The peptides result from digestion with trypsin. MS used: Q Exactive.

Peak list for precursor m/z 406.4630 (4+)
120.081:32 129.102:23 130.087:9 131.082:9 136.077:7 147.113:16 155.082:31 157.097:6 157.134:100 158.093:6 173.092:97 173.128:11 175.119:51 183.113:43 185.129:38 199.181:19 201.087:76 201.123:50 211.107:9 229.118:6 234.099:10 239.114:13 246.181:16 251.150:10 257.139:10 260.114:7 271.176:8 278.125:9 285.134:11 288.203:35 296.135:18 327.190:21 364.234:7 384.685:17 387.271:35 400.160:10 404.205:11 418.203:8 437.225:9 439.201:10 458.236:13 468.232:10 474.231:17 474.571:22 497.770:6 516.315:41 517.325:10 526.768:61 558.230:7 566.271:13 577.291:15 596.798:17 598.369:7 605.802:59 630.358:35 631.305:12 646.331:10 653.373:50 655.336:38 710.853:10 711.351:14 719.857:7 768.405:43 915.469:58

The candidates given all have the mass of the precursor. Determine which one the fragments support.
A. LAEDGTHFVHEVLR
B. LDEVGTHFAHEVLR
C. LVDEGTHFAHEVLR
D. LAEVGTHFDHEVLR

D, LAEVGTHFDHEVLR.

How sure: near certain
Ion assignments: y1+ 175.119; y2+ 288.203; y3+ 387.271; y4+ 516.315; y5+ 653.373; y5++ 327.190; y6+ 768.405; y7+ 915.469; y7++ 458.236; y8++ 526.768; y9++ 577.291; y10++ 605.802; y10+++ 404.205; y11++ 655.336; y11+++ 437.225; y12++ 719.857; b2+ 185.129; y1-NH3+ 158.093; y2-NH3+ 271.176; y10-H2O++ 596.798; y11-H2O++ 646.331; y12-H2O++ 710.853; y12-NH3++ 711.351; a2+ 157.134; int(VG-CO) 129.102; int(VG) 157.097; int(AE-CO) 173.092; int(AE) 201.087; int(EV-CO) 201.123; int(EV-H2O) 211.107; int(EV) 229.118; int(TH) 239.114; int(HF-CO) 257.139; int(GTH-H2O) 278.125; int(HF) 285.134; int(GTH) 296.135; int(HFD) 400.160; imm(F) 120.081